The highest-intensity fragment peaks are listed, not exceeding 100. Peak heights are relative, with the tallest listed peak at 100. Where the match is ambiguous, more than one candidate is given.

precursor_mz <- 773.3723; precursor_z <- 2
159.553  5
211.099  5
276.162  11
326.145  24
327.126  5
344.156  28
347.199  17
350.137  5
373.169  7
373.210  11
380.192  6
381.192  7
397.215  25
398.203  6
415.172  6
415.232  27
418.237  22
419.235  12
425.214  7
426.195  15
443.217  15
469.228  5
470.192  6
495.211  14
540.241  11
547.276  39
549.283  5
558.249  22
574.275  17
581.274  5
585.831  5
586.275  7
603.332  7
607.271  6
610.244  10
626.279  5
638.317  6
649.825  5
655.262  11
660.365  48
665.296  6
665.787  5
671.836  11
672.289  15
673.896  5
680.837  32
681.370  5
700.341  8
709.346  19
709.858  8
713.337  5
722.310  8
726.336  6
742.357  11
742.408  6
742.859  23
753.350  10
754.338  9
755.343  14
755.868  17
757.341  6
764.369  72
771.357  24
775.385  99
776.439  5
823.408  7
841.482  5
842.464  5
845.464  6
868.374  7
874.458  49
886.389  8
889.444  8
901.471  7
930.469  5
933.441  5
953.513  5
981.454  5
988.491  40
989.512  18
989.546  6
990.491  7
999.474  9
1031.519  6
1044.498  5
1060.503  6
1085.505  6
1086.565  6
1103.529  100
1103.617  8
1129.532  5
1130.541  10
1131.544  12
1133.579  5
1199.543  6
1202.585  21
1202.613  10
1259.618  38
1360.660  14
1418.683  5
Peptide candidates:
#1 (cam)-AGTGVDNVDLEAATR (very weak)
Precursor neutral mass: 1544.730 Da
Peaks accounted for:
m/z 276.162: y2
m/z 326.145: b4-H2O
m/z 344.156: b4
m/z 347.199: y3
m/z 373.169: internal-TGVD
m/z 418.237: y4
m/z 425.214: b5-H2O
m/z 443.217: b5
m/z 540.241: b6-H2O
m/z 547.276: y5
m/z 558.249: b6
m/z 655.262: b7-NH3
m/z 660.365: y6
m/z 671.836: y13-H2O^2
m/z 672.289: b7
m/z 680.837: y13^2
m/z 700.341: y14-H2O^2
m/z 709.346: y14^2
m/z 753.350: b8-H2O
m/z 754.338: b8-NH3
m/z 764.369: prec-H2O^2
m/z 771.357: b8
m/z 775.385: y7
m/z 868.374: b9-H2O
m/z 874.458: y8
m/z 886.389: b9
m/z 981.454: b10-H2O
m/z 988.491: y9
m/z 999.474: b10
m/z 1085.505: y10-H2O
m/z 1103.529: y10
m/z 1199.543: b12
m/z 1202.613: y11
m/z 1259.618: y12
m/z 1360.660: y13

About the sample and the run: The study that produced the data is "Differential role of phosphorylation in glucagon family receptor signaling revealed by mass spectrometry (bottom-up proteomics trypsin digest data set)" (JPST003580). The sample comes from Homo sapiens. The sample: strain: FreeStyle 293-F; material: cells; treatment: vehicle (DMSO); time: 10 min. Protease for the digest: trypsin.